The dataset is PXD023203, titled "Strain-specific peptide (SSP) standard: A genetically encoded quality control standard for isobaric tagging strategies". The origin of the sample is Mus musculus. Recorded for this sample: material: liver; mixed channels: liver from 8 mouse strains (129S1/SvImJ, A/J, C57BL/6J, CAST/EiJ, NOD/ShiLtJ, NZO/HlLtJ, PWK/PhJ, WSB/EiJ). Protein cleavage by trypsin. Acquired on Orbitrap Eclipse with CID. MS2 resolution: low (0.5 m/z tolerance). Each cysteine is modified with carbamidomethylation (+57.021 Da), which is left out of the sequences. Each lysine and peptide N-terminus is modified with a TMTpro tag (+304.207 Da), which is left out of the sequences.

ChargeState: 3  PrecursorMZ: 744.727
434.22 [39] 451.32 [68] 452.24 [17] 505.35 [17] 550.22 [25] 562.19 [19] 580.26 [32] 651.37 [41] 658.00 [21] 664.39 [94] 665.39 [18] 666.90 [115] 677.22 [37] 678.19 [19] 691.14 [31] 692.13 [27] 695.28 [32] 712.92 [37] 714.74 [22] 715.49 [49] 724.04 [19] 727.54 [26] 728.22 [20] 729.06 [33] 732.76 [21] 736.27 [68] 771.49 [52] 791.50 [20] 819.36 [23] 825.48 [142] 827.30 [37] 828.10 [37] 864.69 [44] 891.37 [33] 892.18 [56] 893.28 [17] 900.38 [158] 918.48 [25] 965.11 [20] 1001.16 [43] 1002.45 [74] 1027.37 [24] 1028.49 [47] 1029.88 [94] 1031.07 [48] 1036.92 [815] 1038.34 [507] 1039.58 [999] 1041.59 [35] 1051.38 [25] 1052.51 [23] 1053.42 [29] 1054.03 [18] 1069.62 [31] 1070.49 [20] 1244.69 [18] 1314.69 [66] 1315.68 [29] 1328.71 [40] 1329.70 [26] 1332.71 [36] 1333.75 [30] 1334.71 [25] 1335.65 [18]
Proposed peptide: EAGEQVASSPAEVAEK with a sodium ion in place of a proton (+21.982 Da) (unlocalised), probability 0.40
Observed mass: 2231.159 Da
Assignments: 580.26 is y2, 651.37 is y3, 1069.62 is y7, 1314.69 is y10, 771.49 is y12²⁺, 434.22 is b1, 505.35 is b2, 819.36 is b5, 918.48 is b6, 900.38 is b6-H2O or y15²⁺, 1070.49 is y7 13C, 1315.68 is y10 13C